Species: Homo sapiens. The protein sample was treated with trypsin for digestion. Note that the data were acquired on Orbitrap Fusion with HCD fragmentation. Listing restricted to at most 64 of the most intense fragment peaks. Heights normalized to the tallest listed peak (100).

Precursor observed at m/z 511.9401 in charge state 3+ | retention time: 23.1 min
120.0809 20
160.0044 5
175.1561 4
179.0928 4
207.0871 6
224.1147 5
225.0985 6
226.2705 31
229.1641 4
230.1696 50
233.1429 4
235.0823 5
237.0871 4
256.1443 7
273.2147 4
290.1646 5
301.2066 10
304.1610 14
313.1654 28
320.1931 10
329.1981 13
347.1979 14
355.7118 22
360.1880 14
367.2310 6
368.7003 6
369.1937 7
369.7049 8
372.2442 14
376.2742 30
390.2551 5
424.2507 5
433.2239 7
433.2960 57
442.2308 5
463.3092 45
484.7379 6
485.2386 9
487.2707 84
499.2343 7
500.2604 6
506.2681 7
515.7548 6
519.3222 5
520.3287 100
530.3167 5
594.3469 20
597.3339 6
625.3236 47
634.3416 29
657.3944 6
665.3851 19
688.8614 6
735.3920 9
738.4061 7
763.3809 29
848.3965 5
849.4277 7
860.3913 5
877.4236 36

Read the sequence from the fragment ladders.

A neutral mass of 1532.798 Da follows from the precursor at m/z 511.9401 with charge 3+.

From a start of water plus a proton (19.018), the y ions read from the C-terminal end:
y1 376.2742: +357.2564 = K(+229.16)
y2 433.2960: +57.0218 = G
y3 520.3287: +87.0327 = S
MH+ exceeds the last y ion by 1013.48, corresponding to a stretch that the mass alone does not identify

b ladder (N-terminus first), start = proton (1.007):
b1 301.2066: +300.1993 = A with the terminal +229.16
b2 372.2442: +71.0376 = A
b3 487.2707: +115.0265 = tentatively D
b4 634.3416: +147.0709 = F
b5 763.3809: +129.0393 = E
b6 877.4236: +114.0427 = N

b 877.4236 plus y 520.3287 differs from the neutral mass plus two protons by 137.06 = H

So far the sequence reads [TMT6plex]-AA[gap 115.0265]FENHSGK[TMT6plex], with masses in place of the unread parts.

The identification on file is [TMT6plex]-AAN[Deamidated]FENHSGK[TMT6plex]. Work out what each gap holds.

- N[Deamidated]: calculated 115.027, observed 115.0265
Its calculated mass is 1532.799 Da, and the precursor gives 1532.798.

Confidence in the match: confident, 99%
Peak annotations: y1 (376.2742), y2 (433.2960), y3 (520.3287), y4++ (329.1981), b1 (301.2066), b2 (372.2442), b3 (487.2707), b4 (634.3416), b5 (763.3809), b6 (877.4236), y4-H2O++ (320.1931), y6-NH3++ (442.2308), b6-NH3 (860.3913), b7-NH3++ (499.2343), a1 (273.2147), a6 (849.4277), precursor-NH3+++ (506.2681), int. HS-H2O (207.0871), int. HS (225.0985), F immonium (120.0809), cleaved tag (230.1696)